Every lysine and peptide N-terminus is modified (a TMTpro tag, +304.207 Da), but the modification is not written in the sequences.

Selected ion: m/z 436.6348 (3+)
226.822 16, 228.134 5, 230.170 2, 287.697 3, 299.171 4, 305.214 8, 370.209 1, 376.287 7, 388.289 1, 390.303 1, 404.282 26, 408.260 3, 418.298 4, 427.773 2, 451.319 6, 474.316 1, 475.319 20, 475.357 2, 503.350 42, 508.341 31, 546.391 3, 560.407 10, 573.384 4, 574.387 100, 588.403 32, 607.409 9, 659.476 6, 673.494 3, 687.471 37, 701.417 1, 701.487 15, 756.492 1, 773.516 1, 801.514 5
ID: LGLLVGK [probable, 95%]
Modifications: only the fixed ones; Formula: C49[13C]14H112N10[15N]4O14; Calculated mass: 1306.8834 Da; Precursor mass error: -0.6 ppm; Intensity explained: 34%; Backbone bonds with an ion: 6 of 6; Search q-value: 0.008; From protein: ATP-dependent DNA helicase RecG (recG, Q6MKR1); Protein positions: 354-360
Fragment ions: intact tag 305.214; a1 390.303; b1 418.298; y1 451.319; b2 475.319; y2 508.341; a3 560.407; b3 588.403; y3 607.409; a4 673.494; b4 701.487

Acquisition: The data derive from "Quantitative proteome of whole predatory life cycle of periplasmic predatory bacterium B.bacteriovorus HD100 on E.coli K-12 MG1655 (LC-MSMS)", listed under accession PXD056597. Sample species: Bdellovibrio bacteriovorus HD100. The sample: strain: HD100 and K-12 MG1655; material: cell pellet; genotype: wild type; medium: Ca/HEPES buffer. The digest was prepared with trypsin. Tandem mass spectra were obtained on Orbitrap Fusion Lumos.